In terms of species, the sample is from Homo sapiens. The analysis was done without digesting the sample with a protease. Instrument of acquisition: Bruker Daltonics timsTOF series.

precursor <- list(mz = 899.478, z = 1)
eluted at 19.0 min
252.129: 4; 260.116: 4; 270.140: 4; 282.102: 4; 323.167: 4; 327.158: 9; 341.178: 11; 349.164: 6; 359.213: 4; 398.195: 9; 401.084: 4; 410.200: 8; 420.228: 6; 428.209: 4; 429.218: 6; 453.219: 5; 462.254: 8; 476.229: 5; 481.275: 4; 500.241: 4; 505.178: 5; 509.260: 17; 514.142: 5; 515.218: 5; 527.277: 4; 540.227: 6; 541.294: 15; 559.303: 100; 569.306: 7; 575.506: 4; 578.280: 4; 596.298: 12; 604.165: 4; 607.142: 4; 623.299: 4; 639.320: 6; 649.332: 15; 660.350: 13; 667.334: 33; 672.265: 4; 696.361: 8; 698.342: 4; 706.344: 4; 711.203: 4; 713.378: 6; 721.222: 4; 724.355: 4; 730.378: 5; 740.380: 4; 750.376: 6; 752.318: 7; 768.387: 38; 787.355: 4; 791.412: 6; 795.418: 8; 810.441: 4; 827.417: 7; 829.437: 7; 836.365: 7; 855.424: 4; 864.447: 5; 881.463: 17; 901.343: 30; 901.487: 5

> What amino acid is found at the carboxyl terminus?
Leucine or isoleucine (L/I)

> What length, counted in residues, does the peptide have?
It has 10 residues.

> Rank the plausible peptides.
- APATPASATL (99%)

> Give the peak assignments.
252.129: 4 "internal PAT-H2O"; 260.116: 4 "?"; 270.140: 4 "internal PAT"; 282.102: 4 "?"; 323.167: 4 "?"; 327.158: 9 "internal PASA"; 341.178: 11 "b4"; 349.164: 6 "?"; 359.213: 4 "?"; 398.195: 9 "?"; 401.084: 4 "?"; 410.200: 8 "?"; 420.228: 6 "?"; 428.209: 4 "internal PASAT"; 429.218: 6 "?"; 453.219: 5 "?"; 462.254: 8 "y5"; 476.229: 5 "?"; 481.275: 4 "?"; 500.241: 4 "?"; 505.178: 5 "?"; 509.260: 17 "?"; 514.142: 5 "?"; 515.218: 5 "?"; 527.277: 4 "?"; 540.227: 6 "?"; 541.294: 15 "y6-H2O"; 559.303: 100 "y6"; 569.306: 7 "?"; 575.506: 4 "?"; 578.280: 4 "?"; 596.298: 12 "b7"; 604.165: 4 "?"; 607.142: 4 "?"; 623.299: 4 "?"; 639.320: 6 "?"; 649.332: 15 "?"; 660.350: 13 "y7"; 667.334: 33 "b8"; 672.265: 4 "?"; 696.361: 8 "?"; 698.342: 4 "?"; 706.344: 4 "?"; 711.203: 4 "?"; 713.378: 6 "y8-H2O"; 721.222: 4 "?"; 724.355: 4 "?"; 730.378: 5 "?"; 740.380: 4 "a9"; 750.376: 6 "b9-H2O"; 752.318: 7 "?"; 768.387: 38 "b9"; 787.355: 4 "?"; 791.412: 6 "?"; 795.418: 8 "?"; 810.441: 4 "?"; 827.417: 7 "?"; 829.437: 7 "?"; 836.365: 7 "?"; 855.424: 4 "?"; 864.447: 5 "?"; 881.463: 17 "prec-H2O"; 901.343: 30 "?"; 901.487: 5 "?"